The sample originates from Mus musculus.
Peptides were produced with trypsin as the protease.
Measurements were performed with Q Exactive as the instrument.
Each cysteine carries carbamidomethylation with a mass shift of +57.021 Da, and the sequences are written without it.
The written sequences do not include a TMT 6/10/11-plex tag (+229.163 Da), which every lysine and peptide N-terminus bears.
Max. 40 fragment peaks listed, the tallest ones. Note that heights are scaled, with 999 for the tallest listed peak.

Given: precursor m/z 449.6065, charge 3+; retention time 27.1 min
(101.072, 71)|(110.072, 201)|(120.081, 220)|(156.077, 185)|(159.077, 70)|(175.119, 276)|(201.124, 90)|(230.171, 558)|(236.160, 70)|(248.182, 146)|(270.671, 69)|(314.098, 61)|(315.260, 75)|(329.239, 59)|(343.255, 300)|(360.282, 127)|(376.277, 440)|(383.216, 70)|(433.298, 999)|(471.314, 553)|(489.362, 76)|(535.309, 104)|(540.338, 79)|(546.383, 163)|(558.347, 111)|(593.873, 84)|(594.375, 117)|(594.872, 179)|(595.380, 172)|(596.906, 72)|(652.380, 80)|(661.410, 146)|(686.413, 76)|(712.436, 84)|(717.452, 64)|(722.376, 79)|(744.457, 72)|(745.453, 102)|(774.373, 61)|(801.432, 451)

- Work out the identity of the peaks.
  y1 = 376.277, y2 = 433.298, y3 = 546.383, y4 = 661.410, b1 = 343.255, b2 = 471.314, b3 = 558.347, b5 = 801.432, b3-H2O = 540.338, a1 = 315.260, imm Q = 101.072, cleaved tag = 230.171

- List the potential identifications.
  LQSQDLGK
Conf.: very high

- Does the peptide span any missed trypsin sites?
  No missed cleavages.

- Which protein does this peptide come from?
  Spectrin beta chain (Sptbn2, Q68FG2), residues 554 to 561.